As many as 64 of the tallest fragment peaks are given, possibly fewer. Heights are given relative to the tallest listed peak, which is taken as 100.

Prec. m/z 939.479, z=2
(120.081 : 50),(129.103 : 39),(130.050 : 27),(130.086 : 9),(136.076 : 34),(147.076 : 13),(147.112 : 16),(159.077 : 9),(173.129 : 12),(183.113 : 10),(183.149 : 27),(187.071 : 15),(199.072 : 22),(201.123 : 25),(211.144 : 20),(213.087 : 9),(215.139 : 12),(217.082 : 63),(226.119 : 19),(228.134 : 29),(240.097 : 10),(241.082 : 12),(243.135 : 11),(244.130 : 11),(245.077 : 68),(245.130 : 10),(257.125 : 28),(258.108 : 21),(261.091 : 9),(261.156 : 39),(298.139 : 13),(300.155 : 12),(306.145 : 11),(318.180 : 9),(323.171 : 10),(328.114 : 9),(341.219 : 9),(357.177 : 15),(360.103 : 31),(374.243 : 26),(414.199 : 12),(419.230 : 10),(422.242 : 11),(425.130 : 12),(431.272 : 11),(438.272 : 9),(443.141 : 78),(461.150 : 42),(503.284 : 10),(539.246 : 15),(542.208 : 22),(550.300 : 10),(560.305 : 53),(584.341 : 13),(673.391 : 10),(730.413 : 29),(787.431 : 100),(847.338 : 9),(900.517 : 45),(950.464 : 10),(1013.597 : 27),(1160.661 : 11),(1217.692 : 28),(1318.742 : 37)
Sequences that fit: {"DEDTVTGFLLGGIGELNK": "99%"}
PTMs: none
Calculated mass: 1876.9418 Da
Explained intensity: 73%
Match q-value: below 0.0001
Observed mass: 1876.943 Da
Cleavage: one end was not made by the enzyme
Order not fixed by the main ion series: D1-E2
Identified fragments:
ion	m/z
Imm-F	120.081
y1-H2O+	129.103
y1-NH3+	130.086
y1+	147.112
int TG	159.077
int TV-CO	173.129
int TV-H2O	183.113
int GE	187.071
int TV	201.123
int EL-CO	215.139
a2+	217.082
int LN	228.134
int EL	243.135
y2-NH3+	244.130
b2+	245.077
y2+	261.156
int IGE	300.155
int TGF	306.145
int GFL	318.180
int LLGG	341.219
int ELN	357.177
b3+	360.103
y3+	374.243
int GELN	414.199
int TGFL	419.230
b4-H2O+	443.141
b4+	461.150
y4+	503.284
b5-H2O+	542.208
y5+	560.305
y6+	673.391
y7+	730.413
y8+	787.431
b8-H2O+	847.338
y9+	900.517
y10+	1013.597
y11+	1160.661
y12+	1217.692
y13+	1318.742

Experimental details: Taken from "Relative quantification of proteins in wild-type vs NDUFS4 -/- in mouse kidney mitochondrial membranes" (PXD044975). This one is from Mus musculus. The study examines how loss of complex I subunit NDUFS4, in a mouse model of Leigh syndrome, affects complex I structure, assembly and function. This dataset gives label-free relative quantification of proteins in kidney mitochondrial membranes from wild-type and ndufs4 knockout littermates, with repeated injections of one sample per genotype. The sample: material: kidney mitochondrial membranes; genotype: Ndufs4 knockout (-/-); health: Leigh syndrome model; time: age 4-5 weeks. The protein sample was treated with trypsin for digestion. Recorded with HCD fragmentation (instrument: Q Exactive HF).